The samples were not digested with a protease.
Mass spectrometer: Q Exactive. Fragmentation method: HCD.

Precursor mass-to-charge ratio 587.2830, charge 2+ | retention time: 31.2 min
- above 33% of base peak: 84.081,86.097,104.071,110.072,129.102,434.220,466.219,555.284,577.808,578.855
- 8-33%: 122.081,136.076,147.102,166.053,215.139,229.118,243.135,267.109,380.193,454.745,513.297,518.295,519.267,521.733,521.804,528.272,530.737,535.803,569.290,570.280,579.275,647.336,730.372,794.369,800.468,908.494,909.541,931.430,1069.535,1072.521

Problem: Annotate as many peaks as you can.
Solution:
| m/z | ion |
|---|---|
| 518.30 | y(4)+ |
| 647.34 | y(5)+ +E |
| 794.37 | y(6)+ +M[Oxidation] |
| 931.43 | y(7)+ +H |
| 466.22 | y(7)++ |
| 530.74 | y(8)++ +E |
| 243.14 | b(2)+ +LE |
| 380.19 | b(3)+ +H |
| 521.73 | b(8)++ |
| 730.37 | y(6)-CH4SO+ |
| 434.22 | y(7)-CH4SO++ |
| 215.14 | a(2)+ |
| 555.28 | precursor-CH4SO++ |
| 86.10 | imm L/I |
| 110.07 | imm H |

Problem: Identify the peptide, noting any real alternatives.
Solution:
1. LEHM[Oxidation]ETERL, probability 99%

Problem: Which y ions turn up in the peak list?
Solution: y4, y5, y6, y7 and y8.

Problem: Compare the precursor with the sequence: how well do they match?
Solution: Error +1.6 ppm vs. calculated m/z 587.2821.

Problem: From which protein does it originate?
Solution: Centromere-associated protein E (CENPE, Q02224), residues 1174 to 1182.